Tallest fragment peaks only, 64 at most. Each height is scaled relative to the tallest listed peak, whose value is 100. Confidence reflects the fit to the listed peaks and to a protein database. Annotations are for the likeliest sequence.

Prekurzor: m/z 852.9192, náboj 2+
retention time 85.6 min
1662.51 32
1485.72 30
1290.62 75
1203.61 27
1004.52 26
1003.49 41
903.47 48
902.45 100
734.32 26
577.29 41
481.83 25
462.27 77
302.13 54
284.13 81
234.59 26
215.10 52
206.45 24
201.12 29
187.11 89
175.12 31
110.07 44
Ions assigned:
175.12	y1
187.11	a2
201.12	internal SL
215.10	b2
284.13	b3-H2O
302.13	b3
462.27	y4
577.29	y5
902.45	y8
1003.49	y9
1203.61	y11
1290.62	y12
First choice: DVSLSAETPLDDVSTR
P(correct): 0.99
Next best: none
Modified residues: none
Formula: C70H117N19O30
Calculated monoisotopic mass: 1703.8214 Da
Precursor error: +1.5 ppm
Bonds covered: 9 of 15
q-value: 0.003
Residues whose order the peaks leave open: D1-V2, A6-E7, P9-D11, V13-T15

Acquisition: Biological source: Haloferax volcanii. The sample: material: cytoplasmic extract, nickel affinity eluate; extract: His6-tag co-affinity isolation, tryptic digest. The proteins had been digested by trypsin. Fragmentation was carried out by HCD, with LTQ Orbitrap Velos as the instrument.